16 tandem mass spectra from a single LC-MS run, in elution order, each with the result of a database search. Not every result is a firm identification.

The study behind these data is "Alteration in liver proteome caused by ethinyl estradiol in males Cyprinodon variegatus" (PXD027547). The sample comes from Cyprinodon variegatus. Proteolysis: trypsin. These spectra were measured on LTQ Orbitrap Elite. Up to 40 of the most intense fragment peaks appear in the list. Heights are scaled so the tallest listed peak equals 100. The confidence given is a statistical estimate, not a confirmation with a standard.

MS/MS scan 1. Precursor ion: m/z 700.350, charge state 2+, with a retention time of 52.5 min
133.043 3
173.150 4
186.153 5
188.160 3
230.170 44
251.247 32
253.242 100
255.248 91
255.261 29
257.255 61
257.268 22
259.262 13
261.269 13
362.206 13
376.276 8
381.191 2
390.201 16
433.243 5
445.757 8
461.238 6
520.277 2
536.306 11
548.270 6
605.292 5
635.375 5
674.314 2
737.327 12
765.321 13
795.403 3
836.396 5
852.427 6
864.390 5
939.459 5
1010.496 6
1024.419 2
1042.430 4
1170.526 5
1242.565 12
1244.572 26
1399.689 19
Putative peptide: [+229.1629]-C[+57.0215]ASGC[+57.0215]VC[+57.0215]K[+229.1629]
Estimated confidence: 0.99
Cleavages seen: 7 of 7; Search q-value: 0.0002; Source protein: Metallothionein (A0A3Q2FS41); Location: 41-48; Taxon: Cyprinodon variegatus
Interpreted peaks:
133.043	immonium C(cam)
230.170	intact tag
362.206	a(1)
376.276	y(1)
390.201	b(1)
433.243	a(2)
461.238	b(2)
520.277	a(3)
536.306	y(2)
548.270	b(3)
605.292	b(4)
635.375	y(3)
737.327	a(5)
765.321	b(5)
795.403	y(4)
836.396	a(6)
852.427	y(5)
864.390	b(6)
939.459	y(6)
1010.496	y(7)
1024.419	b(7)
1399.689	parent

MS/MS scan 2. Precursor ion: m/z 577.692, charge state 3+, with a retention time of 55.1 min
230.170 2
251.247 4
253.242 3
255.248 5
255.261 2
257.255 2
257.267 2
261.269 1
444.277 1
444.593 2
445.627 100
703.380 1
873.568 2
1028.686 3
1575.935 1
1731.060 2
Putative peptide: [+229.1629]-TAATEPPTK[+229.1629]K[+229.1629]
Estimated confidence: 0.60
Interpreted peaks:
230.170	intact tag
703.380	b(5)
1028.686	y(5)
1731.060	parent

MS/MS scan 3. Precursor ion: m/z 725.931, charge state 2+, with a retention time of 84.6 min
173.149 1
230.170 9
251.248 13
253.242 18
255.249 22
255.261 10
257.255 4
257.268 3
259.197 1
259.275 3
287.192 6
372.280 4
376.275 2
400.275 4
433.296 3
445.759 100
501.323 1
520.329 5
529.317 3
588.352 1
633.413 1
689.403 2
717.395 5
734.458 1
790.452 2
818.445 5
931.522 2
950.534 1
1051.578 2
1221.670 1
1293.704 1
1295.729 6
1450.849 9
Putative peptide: [+229.1629]-GITSETISGK[+229.1629]
Estimated confidence: 0.99
Cleavages seen: 9 of 9; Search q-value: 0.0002; Source protein: Plasminogen (A0A3Q2D697); Location: 380-389; Taxon: Cyprinodon variegatus
Interpreted peaks:
230.170	intact tag
259.197	a(1)
287.192	b(1)
372.280	a(2)
376.275	y(1)
400.275	b(2)
433.296	y(2)
501.323	b(3)
520.329	y(3)
588.352	b(4)
633.413	y(4)
689.403	a(5)
717.395	b(5)
734.458	y(5)
790.452	a(6)
818.445	b(6)
931.522	b(7)
950.534	y(7)
1051.578	y(8)
1450.849	parent

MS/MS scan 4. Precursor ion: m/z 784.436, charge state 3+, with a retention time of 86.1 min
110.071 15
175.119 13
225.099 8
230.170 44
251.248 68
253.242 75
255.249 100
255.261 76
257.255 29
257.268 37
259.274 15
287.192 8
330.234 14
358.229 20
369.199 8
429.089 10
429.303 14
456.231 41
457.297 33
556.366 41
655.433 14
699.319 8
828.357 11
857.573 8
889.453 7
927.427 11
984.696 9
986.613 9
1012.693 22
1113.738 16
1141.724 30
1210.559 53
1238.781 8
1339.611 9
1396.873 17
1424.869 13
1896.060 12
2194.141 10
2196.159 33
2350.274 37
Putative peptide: [+229.1629]-GAVVVK[+229.1629]EPWVEQDSHGR
Estimated confidence: 0.99
Cleavages seen: 14 of 16; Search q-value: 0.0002
Interpreted peaks:
110.071	immonium H
175.119	y(1)
225.099	SH internal
230.170	intact tag
287.192	b(1)
330.234	a(2)
358.229	b(2)
369.199	y(3)
429.303	a(3)
456.231	y(4)
457.297	b(3)
556.366	b(4)
655.433	b(5)
699.319	y(6)
828.357	y(7)
927.427	y(8)
984.696	a(6)
1012.693	b(6)
1113.738	a(7)
1141.724	b(7)
1210.559	y(10)
1238.781	b(8)
1339.611	y(11)
1396.873	a(9)
1424.869	b(9)
1896.060	b(13)

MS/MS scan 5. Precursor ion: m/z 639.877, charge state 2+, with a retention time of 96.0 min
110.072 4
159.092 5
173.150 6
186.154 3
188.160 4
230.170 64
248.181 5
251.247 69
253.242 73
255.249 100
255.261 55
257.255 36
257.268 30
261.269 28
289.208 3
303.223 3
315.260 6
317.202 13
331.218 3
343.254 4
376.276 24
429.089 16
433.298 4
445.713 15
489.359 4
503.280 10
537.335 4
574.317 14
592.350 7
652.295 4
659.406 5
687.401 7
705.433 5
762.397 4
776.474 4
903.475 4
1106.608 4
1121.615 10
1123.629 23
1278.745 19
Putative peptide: [+229.1629]-SWAISEK[+229.1629]
Estimated confidence: 0.90
Cleavages seen: 5 of 6; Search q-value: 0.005; Source protein: Acid ceramidase (A0A3Q2FQP6); Location: 116-122; Taxon: Cyprinodon variegatus
Interpreted peaks:
159.092	immonium W
230.170	intact tag
289.208	a(1)
317.202	b(1)
376.276	y(1)
503.280	b(2)
574.317	b(3)
592.350	y(3)
659.406	a(4)
687.401	b(4)
705.433	y(4)
776.474	y(5)
903.475	b(6)
1278.745	parent

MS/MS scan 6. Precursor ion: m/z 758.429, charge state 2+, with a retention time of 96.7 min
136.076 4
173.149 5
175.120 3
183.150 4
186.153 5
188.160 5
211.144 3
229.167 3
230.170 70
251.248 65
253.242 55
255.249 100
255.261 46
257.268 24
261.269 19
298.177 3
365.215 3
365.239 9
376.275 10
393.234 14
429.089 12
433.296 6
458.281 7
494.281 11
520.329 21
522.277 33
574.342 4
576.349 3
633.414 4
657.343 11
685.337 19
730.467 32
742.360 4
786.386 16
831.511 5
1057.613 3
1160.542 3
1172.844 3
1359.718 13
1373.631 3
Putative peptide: [+229.1629]-YEYTPISGK[+229.1629]
Estimated confidence: 0.99
Cleavages seen: 8 of 8; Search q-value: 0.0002; Source protein: WD repeat domain 1 (A0A3Q2DVI0); Location: 96-104; Taxon: Cyprinodon variegatus
Interpreted peaks:
136.076	immonium Y
230.170	intact tag
298.177	PIS internal
365.239	a(1)
376.275	y(1)
393.234	b(1)
433.296	y(2)
494.281	a(2)
520.329	y(3)
522.277	b(2)
633.414	y(4)
657.343	a(3)
685.337	b(3)
730.467	y(5)
786.386	b(4)
831.511	y(6)

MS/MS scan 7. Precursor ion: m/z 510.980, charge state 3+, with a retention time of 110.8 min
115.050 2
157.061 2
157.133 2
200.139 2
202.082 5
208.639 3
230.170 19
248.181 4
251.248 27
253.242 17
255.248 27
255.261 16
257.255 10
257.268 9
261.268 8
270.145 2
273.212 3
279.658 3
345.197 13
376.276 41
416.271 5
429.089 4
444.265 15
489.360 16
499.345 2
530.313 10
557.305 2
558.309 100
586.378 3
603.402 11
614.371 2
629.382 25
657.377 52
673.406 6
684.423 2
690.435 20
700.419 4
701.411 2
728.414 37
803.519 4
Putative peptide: [+229.1629]-DVNVAISNIK[+229.1629]
Estimated confidence: 0.99
Cleavages seen: 9 of 9; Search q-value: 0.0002; Source protein: Tubulin alpha chain (A0A3Q2E6D1); Location: 327-336; Taxon: Cyprinodon variegatus
Interpreted peaks:
202.082	SN internal
230.170	intact tag
345.197	b(1)
376.276	y(1)
416.271	a(2)
444.265	b(2)
489.360	y(2)
530.313	a(3)
558.309	b(3)
586.378	y(3)-NH3
603.402	y(3)
629.382	a(4)
657.377	b(4)
673.406	y(4)-NH3
690.435	y(4)
700.419	a(5)
728.414	b(5)
803.519	y(5)

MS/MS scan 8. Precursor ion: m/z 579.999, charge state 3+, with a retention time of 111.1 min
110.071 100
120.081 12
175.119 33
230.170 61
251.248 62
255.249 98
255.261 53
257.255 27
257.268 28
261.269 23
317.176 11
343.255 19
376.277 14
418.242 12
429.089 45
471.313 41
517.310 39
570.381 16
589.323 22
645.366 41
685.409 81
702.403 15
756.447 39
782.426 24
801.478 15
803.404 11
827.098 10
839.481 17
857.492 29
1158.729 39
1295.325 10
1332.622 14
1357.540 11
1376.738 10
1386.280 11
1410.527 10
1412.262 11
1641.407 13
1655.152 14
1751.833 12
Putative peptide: [+229.1629]-LGAVDATVHQVVSGR
Estimated confidence: 0.99
Cleavages seen: 11 of 14; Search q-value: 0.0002; Source protein: Protein disulfide-isomerase A6 (A0A3Q2C8E9); Location: 216-230; Taxon: Cyprinodon variegatus
Interpreted peaks:
110.071	immonium H
175.119	y(1)
230.170	intact tag
343.255	b(1)
418.242	y(4)
471.313	b(3)
517.310	y(5)
570.381	b(4)
645.366	y(6)
685.409	b(5)
756.447	b(6)
782.426	y(7)
839.481	b(7)-H2O
857.492	b(7)

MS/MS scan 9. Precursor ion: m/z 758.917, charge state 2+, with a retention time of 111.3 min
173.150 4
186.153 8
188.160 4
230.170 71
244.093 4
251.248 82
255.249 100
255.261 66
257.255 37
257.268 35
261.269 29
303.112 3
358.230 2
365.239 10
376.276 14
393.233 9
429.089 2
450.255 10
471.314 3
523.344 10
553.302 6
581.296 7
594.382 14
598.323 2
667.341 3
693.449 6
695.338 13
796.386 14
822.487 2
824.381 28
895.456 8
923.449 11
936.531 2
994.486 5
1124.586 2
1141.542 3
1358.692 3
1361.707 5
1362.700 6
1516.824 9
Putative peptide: [+229.1629]-YGMNEVAFK[+229.1629]
Estimated confidence: 0.99
Cleavages seen: 8 of 8; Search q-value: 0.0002; Source protein: Phytanoyl-CoA dioxygenase, peroxisomal (A0A3Q2DMJ9); Location: 308-316; Taxon: Cyprinodon variegatus
Interpreted peaks:
230.170	intact tag
303.112	GMN internal
365.239	a(1)
376.276	y(1)
393.233	b(1)
450.255	b(2)
523.344	y(2)
553.302	a(3)
581.296	b(3)
594.382	y(3)
667.341	a(4)
693.449	y(4)
695.338	b(4)
796.386	a(5)
822.487	y(5)
824.381	b(5)
895.456	a(6)
923.449	b(6)
936.531	y(6)
994.486	b(7)
1124.586	y(8)
1516.824	parent

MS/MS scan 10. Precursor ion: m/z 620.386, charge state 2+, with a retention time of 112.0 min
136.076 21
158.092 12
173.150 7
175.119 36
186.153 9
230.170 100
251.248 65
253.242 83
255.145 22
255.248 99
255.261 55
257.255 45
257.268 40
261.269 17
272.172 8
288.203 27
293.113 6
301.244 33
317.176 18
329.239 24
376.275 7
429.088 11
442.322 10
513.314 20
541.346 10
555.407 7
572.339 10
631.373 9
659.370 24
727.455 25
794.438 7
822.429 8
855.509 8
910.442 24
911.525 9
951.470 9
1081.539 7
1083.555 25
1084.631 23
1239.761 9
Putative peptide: [+229.1629]-VLLGDQLPR
Estimated confidence: 0.99
Cleavages seen: 7 of 8; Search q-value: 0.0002; Source protein: Proteasome subunit beta (A0A3Q2D7G2); Location: 221-229; Taxon: Cyprinodon variegatus
Interpreted peaks:
158.092	y(1)-NH3
175.119	y(1)
230.170	intact tag
255.145	y(2)-NH3
272.172	y(2)
301.244	a(1)
329.239	b(1)
442.322	b(2)
513.314	y(4)
555.407	b(3)
727.455	b(5)
855.509	b(6)
911.525	y(8)
1239.761	parent

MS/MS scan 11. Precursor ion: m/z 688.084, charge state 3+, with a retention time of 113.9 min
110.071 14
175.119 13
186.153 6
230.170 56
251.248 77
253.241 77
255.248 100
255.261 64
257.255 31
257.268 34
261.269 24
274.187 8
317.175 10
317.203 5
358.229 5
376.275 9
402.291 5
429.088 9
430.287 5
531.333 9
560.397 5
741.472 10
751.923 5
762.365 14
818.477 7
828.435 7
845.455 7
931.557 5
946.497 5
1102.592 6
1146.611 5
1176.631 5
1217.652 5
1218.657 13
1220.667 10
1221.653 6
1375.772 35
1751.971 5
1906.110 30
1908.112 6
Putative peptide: [+229.1629]-AGLTDSK[+229.1629]IEEALK[+229.1629]
Estimated confidence: 0.90
Cleavages seen: 5 of 12; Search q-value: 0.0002; Source protein: Glutathione S-transferase kappa (A0A3Q2C6M4); Location: 147-159; Taxon: Cyprinodon variegatus
Interpreted peaks:
230.170	intact tag
358.229	b(2)
376.275	y(1)
560.397	y(3)
751.923	b(10)^2+
818.477	y(5)
931.557	y(6)

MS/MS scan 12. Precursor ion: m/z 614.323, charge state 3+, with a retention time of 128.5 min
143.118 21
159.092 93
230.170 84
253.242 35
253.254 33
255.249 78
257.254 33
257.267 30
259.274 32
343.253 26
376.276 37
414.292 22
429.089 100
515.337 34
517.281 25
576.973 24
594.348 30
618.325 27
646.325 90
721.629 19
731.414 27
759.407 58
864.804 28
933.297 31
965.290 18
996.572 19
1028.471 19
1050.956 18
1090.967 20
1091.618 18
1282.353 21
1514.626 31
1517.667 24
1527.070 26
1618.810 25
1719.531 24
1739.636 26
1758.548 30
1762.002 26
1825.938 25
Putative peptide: [+229.1629]-DATELWNSTMSK[+229.1629]
Estimated confidence: 0.90
Cleavages seen: 5 of 11; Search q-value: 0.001; Source protein: Bulb-type lectin domain-containing protein (A0A3Q2DWG2); Location: 102-113; Taxon: Cyprinodon variegatus
Interpreted peaks:
159.092	immonium W
230.170	intact tag
376.276	y(1)
517.281	b(3)
594.348	y(3)
618.325	a(4)
646.325	b(4)
731.414	a(5)
759.407	b(5)

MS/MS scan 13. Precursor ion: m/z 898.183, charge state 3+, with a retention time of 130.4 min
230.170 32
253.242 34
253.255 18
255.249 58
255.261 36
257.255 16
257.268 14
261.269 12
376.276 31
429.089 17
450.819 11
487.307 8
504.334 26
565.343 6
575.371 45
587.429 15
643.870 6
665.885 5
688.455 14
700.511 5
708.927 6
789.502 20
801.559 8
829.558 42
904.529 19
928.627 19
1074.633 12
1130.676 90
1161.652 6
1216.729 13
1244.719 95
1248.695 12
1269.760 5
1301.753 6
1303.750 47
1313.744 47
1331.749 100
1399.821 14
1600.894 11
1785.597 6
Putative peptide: [+229.1629]-K[+229.1629]LEVSDNSISSGLDTLAQK[+229.1629]
Estimated confidence: 0.99
Cleavages seen: 15 of 18; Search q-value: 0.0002
Interpreted peaks:
230.170	intact tag
376.276	y(1)
487.307	y(2)-NH3
504.334	y(2)
575.371	y(3)
587.429	b(1)
688.455	y(4)
700.511	b(2)
789.502	y(5)
801.559	a(3)
829.558	b(3)
904.529	y(6)
928.627	b(4)
1074.633	y(8)
1130.676	b(6)
1216.729	a(7)
1244.719	b(7)
1248.695	y(10)
1313.744	b(8)-H2O
1331.749	b(8)
1600.894	b(11)-H2O

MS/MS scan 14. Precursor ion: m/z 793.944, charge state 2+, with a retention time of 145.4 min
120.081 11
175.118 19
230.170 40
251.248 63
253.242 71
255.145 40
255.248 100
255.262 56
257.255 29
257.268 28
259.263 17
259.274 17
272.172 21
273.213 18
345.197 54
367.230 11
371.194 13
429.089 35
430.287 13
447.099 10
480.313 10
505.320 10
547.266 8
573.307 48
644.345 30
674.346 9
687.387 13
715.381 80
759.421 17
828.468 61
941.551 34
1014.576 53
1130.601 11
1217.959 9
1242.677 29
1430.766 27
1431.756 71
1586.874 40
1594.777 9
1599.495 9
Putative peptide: [+229.1629]-DIDAAILVGSMPR
Estimated confidence: 0.99
Cleavages seen: 9 of 12; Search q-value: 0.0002
Interpreted peaks:
175.118	y(1)
230.170	intact tag
255.145	y(2)-NH3
272.172	y(2)
345.197	b(1)
371.194	IDAA internal
430.287	a(2)
547.266	y(5)
573.307	b(3)
644.345	b(4)
687.387	a(5)
715.381	b(5)
759.421	y(7)
828.468	b(6)
941.551	b(7)
1014.576	y(10)
1242.677	y(12)
1586.874	parent

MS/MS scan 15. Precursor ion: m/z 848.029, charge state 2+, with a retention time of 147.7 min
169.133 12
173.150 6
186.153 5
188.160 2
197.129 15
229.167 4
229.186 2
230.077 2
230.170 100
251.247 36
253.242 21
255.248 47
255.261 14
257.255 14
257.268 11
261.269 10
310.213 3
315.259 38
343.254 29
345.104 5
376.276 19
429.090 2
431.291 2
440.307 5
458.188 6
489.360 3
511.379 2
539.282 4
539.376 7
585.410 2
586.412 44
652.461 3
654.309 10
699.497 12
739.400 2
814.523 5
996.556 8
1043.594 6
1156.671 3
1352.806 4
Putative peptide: [+229.1629]-IPVINDDLPLK[+229.1629]
Estimated confidence: 0.99
Cleavages seen: 9 of 10; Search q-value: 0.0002
Interpreted peaks:
230.170	intact tag
310.213	PVI internal
315.259	a(1)
343.254	b(1)
345.104	NDD internal
376.276	y(1)
440.307	b(2)
458.188	INDD internal
489.360	y(2)
511.379	a(3)
539.282	PVIND internal
539.376	b(3)
586.412	y(3)
652.461	b(4)
654.309	PVINDD internal
699.497	y(4)
814.523	y(5)
996.556	b(7)
1043.594	y(7)
1156.671	y(8)
1352.806	y(10)

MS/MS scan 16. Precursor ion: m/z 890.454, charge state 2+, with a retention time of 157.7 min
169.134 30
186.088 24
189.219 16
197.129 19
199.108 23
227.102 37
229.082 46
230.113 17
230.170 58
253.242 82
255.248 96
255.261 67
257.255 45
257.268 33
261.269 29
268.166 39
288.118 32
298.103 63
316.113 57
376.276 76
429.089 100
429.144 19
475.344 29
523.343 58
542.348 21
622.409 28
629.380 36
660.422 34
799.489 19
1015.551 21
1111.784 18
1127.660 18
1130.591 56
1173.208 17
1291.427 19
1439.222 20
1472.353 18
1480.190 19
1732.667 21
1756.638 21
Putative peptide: [+42.0106]-ADSMGQC[+57.0215]VPVAVFK[+229.1629]
Estimated confidence: 0.90
Cleavages seen: 5 of 13; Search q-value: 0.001; Source protein: GTP-binding nuclear protein Ran (A0A3Q2DE94); Location: 2-15; Taxon: Cyprinodon variegatus
Interpreted peaks:
229.082	b(2)
230.170	intact tag
268.166	PVA internal
288.118	a(3)
298.103	b(3)-H2O
316.113	b(3)
376.276	y(1)
429.144	b(4)-H2O
523.343	y(2)
622.409	y(3)